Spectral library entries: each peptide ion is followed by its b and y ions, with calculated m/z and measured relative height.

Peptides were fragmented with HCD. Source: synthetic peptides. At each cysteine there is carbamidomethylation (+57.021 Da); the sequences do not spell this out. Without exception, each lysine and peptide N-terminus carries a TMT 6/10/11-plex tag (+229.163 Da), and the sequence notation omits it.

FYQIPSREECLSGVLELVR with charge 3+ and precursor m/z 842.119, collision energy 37
• 175.119,100 (y1)
• 377.239,33 (b1)
• 387.271,44 (y3)
• 540.302,33 (b2)
• 561.319,11 (b7^2)
• 629.398,11 (y5)
• 668.361,89 (b3)
• 690.361,33 (b9^2)
• 770.377,11 (b10^2)
• 781.445,89 (b4)
• 785.488,22 (y7)
• 898.946,67 (b13^2)
• 928.999,22 (y16^2)
• 948.480,67 (b14^2)
• 985.604,22 (y9)
• 993.028,22 (y17^2)
• 1005.022,33 (b15^2)
• 1069.543,78 (b16^2)
• 1074.560,44 (y18^2)
• 1126.085,22 (b17^2)
• 1145.635,33 (y10)
• 1175.619,33 (b18^2)
• 1274.677,11 (y11)
• 1403.720,11 (y12)

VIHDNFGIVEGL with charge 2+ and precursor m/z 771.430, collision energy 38
• 132.102,3 (y1)
• 189.123,2 (y2)
• 329.239,4 (b1)
• 442.323,8 (b2)
• 478.264,17 (b6^2)
• 506.774,100 (b7^2)
• 563.316,7 (b8^2)
• 579.382,5 (b3)
• 694.409,6 (b4)
• 808.451,4 (b5)
• 955.520,1 (b6)
• 1012.541,6 (b7)
• 1125.625,2 (b8)

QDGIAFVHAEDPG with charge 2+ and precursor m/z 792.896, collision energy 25
• 173.092,3 (y2)
• 288.119,2 (y3)
• 473.256,3 (b2)
• 549.301,15 (b8^2)
• 584.819,14 (b9^2)
• 625.258,5 (y6)
• 643.361,2 (b4)
• 649.341,20 (b10^2)
• 706.854,100 (b11^2)
• 714.398,3 (b5)
• 724.326,1 (y7)
• 755.380,3 (b12^2)
• 861.467,5 (b6)
• 960.535,12 (b7)
• 1097.594,2 (b8)